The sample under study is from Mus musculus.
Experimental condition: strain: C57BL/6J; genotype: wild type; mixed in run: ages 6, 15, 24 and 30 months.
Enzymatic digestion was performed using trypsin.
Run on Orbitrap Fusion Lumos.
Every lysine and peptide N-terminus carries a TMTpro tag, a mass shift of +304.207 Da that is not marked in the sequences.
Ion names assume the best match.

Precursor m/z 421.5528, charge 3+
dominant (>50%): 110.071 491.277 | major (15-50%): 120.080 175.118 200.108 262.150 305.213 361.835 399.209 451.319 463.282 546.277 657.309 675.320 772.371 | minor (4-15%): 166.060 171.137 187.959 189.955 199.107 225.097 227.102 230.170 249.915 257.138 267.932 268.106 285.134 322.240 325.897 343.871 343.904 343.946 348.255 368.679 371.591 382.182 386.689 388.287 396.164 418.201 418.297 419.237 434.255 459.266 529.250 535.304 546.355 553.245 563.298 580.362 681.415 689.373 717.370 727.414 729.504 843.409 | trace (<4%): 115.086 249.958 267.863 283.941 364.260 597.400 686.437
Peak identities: immonium H = 110.071; immonium F = 120.080; y1 = 175.118; int. PE-CO = 199.107; y3++ = 200.108; int. HS = 225.097; int. PE = 227.102; int. FH-CO = 257.138; y2 = 262.150; int. FH = 285.134; intact tag = 305.213; y3-NH3 = 382.182; y6++ = 386.689; y3 = 399.209; a2 = 463.282; b2 = 491.277; y4-NH3 = 529.250; y4 = 546.277; y5-H2O = 657.309; y5 = 675.320; a4 = 689.373; b4 = 717.370; y6 = 772.371; y7 = 843.409
Candidate peptides:
1) DAPEFHSR | 0.99
Mods: only the fixed ones; Calculated mass: 1261.6376 Da; Precursor error: -0.8 ppm; Source protein: 3222402P14Rik protein (Ppp2r3a, B2RXC8); Position in protein: 836-843; Organism: Mus musculus; Neutral mass: 1261.637 Da; Stretches of unproven order: none